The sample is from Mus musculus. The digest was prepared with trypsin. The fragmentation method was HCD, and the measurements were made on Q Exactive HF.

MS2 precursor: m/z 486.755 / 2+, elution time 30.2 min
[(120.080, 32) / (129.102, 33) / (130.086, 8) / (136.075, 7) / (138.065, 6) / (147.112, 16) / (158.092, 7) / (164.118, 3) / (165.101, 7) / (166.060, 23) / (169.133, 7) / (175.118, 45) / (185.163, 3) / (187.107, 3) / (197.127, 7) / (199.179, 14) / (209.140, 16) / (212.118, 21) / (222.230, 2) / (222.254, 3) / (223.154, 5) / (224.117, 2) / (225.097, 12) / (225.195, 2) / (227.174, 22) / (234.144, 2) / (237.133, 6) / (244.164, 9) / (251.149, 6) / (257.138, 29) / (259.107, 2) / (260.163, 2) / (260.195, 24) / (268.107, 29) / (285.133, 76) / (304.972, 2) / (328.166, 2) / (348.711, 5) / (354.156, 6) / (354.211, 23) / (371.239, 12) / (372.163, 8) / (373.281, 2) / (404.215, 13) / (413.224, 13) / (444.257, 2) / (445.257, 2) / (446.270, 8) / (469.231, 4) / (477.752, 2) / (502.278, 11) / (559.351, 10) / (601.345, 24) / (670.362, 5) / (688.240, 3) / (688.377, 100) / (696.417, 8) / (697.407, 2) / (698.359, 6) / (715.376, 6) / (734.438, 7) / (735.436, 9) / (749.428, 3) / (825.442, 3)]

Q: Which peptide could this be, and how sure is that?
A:
#1 FHSVMPVR | 99%

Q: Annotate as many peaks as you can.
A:
mz,ion
120.080,F immonium
158.092,y1-NH3
169.133,PV-CO internal
175.118,y1
187.107,SV internal
197.127,PV internal
225.097,HS internal
257.138,a2
285.133,b2
328.166,VMP internal
354.156,b3-H2O
354.211,y3-NH3
371.239,y3
372.163,b3
404.215,y7-H2O++
413.224,y7++
477.752,p-H2O++
502.278,y4
601.345,y5
670.362,y6-H2O
688.377,y6
825.442,y7

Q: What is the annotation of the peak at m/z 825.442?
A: The signal at m/z 825.442 corresponds to y7, namely the last 7 residues (HSVMPVR), charge 1+.

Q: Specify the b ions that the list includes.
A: b2 and b3.